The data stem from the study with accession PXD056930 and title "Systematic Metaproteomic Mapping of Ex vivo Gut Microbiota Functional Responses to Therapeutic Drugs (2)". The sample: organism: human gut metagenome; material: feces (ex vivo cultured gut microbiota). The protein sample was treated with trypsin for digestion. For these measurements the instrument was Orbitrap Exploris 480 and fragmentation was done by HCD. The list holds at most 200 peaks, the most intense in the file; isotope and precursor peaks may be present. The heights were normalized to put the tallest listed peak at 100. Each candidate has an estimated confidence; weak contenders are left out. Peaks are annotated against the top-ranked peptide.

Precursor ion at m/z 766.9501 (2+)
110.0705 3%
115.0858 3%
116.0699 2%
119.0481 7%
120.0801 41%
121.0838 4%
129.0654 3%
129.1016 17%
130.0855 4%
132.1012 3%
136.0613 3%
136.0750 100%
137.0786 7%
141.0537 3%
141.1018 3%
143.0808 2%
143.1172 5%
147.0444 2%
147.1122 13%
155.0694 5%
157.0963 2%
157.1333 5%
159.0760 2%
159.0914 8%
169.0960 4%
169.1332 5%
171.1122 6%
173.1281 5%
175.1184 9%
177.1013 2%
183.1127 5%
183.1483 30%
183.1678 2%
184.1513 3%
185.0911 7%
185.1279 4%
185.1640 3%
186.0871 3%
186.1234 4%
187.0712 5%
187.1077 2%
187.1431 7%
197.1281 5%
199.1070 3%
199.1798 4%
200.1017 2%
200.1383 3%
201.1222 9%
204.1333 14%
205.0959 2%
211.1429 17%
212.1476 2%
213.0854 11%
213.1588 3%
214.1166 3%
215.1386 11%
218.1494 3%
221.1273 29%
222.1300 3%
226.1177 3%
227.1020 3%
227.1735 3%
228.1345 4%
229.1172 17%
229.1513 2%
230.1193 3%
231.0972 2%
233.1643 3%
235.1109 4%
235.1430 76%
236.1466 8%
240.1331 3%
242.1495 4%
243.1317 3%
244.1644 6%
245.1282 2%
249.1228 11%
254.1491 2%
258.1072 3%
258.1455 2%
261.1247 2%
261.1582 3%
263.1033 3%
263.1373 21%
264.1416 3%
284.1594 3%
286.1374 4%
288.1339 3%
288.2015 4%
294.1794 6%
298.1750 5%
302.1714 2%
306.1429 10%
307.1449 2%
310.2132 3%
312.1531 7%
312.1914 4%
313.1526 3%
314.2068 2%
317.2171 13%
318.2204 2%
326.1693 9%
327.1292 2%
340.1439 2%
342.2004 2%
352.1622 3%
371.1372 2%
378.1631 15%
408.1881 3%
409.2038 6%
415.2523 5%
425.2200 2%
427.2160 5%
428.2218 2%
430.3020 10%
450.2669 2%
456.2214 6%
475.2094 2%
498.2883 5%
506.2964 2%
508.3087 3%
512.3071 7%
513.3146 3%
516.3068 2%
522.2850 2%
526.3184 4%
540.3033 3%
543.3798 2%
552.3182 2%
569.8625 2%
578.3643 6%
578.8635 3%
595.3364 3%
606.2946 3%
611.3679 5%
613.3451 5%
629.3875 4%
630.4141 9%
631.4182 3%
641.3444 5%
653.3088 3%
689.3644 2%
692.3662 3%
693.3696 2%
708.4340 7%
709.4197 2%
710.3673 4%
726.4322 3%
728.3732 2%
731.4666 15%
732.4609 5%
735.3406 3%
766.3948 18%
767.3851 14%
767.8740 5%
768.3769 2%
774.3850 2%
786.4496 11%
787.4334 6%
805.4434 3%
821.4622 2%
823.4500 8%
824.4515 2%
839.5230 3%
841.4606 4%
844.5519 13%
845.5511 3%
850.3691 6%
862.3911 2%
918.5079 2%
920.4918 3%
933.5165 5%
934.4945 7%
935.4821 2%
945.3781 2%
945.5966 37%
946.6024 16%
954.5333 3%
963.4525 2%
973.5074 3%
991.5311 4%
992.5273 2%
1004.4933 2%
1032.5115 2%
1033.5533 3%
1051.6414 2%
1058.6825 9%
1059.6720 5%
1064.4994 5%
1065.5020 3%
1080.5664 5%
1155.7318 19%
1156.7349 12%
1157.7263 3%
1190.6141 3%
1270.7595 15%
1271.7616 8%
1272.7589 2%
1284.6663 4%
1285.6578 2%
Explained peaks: [(147.11, "y1 +K"), (204.13, "y2 +G"), (317.22, "y3 +L"), (430.30, "y4 +I"), (543.38, "y5 +I"), (630.41, "y6 +S"), (731.47, "y7 +T"), (844.55, "y8 +L"), (945.60, "y9 +T"), (1058.68, "y10 +I"), (1155.73, "y11 +P"), (578.36, "y11^2"), (1270.76, "y12 +D"), (263.14, "b2 +YV"), (378.16, "b3 +D"), (475.21, "b4 +P"), (129.10, "y1-H2O"), (130.09, "y1-NH3"), (186.12, "y2-H2O"), (187.11, "y2-NH3"), (569.86, "y11-NH3^2"), (245.13, "b2-H2O"), (235.14, "a2"), (143.12, "internal-LG-CO"), (171.11, "internal-LG"), (173.13, "internal-SI-CO"), (183.11, "internal-SI-H2O"), (183.15, "internal-PI-CO"), (185.09, "internal-DP-CO"), (187.14, "internal-IT-CO"), (197.13, "internal-IT-H2O"), (199.18, "internal-II-CO"), (201.12, "internal-SI"), (211.14, "internal-PI"), (213.09, "internal-DP"), (215.14, "internal-IT"), (227.17, "internal-II"), (284.16, "internal-LTS-H2O"), (294.18, "internal-PIT-H2O"), (302.17, "internal-LTS"), (312.15, "internal-VDP"), (312.19, "internal-PIT"), (314.21, "internal-SII"), (326.17, "internal-DPI"), (415.25, "internal-LTSI"), (427.22, "internal-DPIT"), (526.32, "internal-PITLT"), (136.08, "imm(Y)"), (137.08, "imm(Y) isotope"), (184.15, "internal-PI-CO isotope"), (212.15, "internal-PI isotope"), (236.15, "a2 isotope"), (264.14, "b2 isotope"), (318.22, "y3 isotope"), (428.22, "internal-DPIT isotope"), (578.86, "y11^2 isotope"), (631.42, "y6 isotope"), (845.55, "y8 isotope"), (946.60, "y9 isotope"), (1156.73, "y11 isotope"), (1271.76, "y12 isotope"), (1272.76, "y12 2nd isotope")]
Best candidate: YVDPITLTSIILGK
Confidence: confident
Other candidates: none in contention
Modifications: none; Elemental formula: C72H121N15O21; Calculated mass: 1531.8861 Da; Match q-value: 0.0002; Precursor neutral mass: 1531.886 Da; Residues whose order the peaks leave open: Y1-V2